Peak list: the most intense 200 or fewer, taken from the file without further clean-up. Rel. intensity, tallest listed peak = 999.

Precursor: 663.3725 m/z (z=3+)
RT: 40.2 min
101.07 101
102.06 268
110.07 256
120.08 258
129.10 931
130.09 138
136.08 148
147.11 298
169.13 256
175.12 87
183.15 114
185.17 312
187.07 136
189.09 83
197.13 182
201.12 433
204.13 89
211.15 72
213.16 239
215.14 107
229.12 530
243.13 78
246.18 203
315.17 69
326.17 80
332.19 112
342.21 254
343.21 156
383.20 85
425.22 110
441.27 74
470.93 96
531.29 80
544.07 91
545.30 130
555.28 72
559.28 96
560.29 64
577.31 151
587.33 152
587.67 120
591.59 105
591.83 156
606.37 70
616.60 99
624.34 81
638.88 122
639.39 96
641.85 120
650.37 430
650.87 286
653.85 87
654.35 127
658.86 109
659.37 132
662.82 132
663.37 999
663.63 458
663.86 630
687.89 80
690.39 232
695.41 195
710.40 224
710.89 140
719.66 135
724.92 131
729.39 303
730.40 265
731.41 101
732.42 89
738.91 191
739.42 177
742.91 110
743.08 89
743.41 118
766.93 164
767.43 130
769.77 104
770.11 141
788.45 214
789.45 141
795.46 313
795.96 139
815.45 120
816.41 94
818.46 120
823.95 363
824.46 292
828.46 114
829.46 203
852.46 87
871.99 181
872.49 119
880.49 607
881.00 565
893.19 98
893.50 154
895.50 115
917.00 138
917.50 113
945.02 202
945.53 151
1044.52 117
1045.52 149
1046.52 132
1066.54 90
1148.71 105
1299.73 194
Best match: VELNLLDRLKEAFDQGK 99%
Modified residues: none
Chemical formula: C88H146N24O28
Calculated monoisotopic mass: 1987.0738 Da
Precursor mass error: +11.0 ppm
Protein: Ribosome-binding ATPase YchF (ychF, A0A8S0WVQ8)
Residues: 160-176
Observed mass: 1987.096 Da
Residues whose order the peaks leave open: D7-D14
Matched peaks:
  147.11 y1
  204.13 y2
  332.19 y3
  653.85 y11^2
  710.40 y12^2
  766.93 y13^2
  823.95 y14^2
  880.49 y15^2
  945.02 y16^2
  229.12 b2
  342.21 b3
  129.10 y1-H2O
  130.09 y1-NH3
  315.17 y3-NH3
  587.33 y10-H2O^2
  815.45 y14-NH3^2
  871.99 y15-NH3^2
  201.12 a2
  663.37 p^3
  101.07 imm. Q
  102.06 imm. E
  120.08 imm. F
  654.35 y11^2 13C
  767.43 y13^2 13C
  824.46 y14^2 13C
  872.49 y15-NH3^2 13C
  881.00 y15^2 13C
  945.53 y16^2 13C

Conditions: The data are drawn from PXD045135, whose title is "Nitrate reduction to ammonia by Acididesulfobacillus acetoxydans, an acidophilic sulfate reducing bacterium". Sample origin: Acididesulfobacillus acetoxydans. Sample details: strain: DSM 29876; material: cells; medium: anoxic basal medium with glycerol and yeast extract; time: mid-exponential phase; treatment: nitrate as electron acceptor (20 mM nitrate). Enzymatic digestion was performed using trypsin. The fragmentation method was HCD, and the measurements were made on Orbitrap Exploris 480.